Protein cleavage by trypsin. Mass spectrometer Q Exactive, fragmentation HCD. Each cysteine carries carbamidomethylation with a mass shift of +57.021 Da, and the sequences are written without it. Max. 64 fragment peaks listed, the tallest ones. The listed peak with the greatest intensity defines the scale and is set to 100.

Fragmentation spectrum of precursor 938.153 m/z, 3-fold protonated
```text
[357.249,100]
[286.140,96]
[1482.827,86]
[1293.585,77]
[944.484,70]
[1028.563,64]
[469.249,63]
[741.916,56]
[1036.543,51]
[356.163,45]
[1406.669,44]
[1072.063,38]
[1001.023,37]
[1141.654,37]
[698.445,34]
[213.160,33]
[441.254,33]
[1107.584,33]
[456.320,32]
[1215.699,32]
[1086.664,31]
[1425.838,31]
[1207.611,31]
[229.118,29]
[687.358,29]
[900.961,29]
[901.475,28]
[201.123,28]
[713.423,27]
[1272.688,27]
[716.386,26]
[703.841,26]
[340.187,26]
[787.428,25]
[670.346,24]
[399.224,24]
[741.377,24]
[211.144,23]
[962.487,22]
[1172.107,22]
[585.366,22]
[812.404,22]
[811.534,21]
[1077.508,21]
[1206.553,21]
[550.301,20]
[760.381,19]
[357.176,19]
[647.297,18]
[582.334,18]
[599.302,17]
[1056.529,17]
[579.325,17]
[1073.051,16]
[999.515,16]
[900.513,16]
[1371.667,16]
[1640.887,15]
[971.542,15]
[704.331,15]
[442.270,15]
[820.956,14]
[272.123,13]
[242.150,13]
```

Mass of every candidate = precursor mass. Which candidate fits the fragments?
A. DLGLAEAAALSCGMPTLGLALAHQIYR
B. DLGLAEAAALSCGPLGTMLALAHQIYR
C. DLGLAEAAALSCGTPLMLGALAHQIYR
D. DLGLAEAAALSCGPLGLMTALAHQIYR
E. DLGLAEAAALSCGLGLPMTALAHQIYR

Answer: C
A count of matched b and y ions gives 23 for A, 22 for B, 26 for C, 22 for D and 22 for E.

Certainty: confident, 99%
Fragment assignments: a2 (201.12), internal PL (211.14), b2 (229.12), internal QI (242.15), internal AEA (272.12), b3 (286.14), b4 (399.22), y4 (579.33), b6 (599.30), b7 (670.35), y5 (716.39), b8 (741.38), y13(2+) (741.92), y6 (787.43), y15(2+) (820.96), y7 (900.51), y16(2+) (900.96), y17(2+) (944.48), y8 (971.54), y18(2+) (1001.02), y9 (1028.56), y19(2+) (1036.54), y20(2+) (1072.06), y21(2+) (1107.58), y10 (1141.65), y22(2+) (1172.11), y23(2+) (1207.61), y11 (1272.69), y13 (1482.83), y15 (1640.89)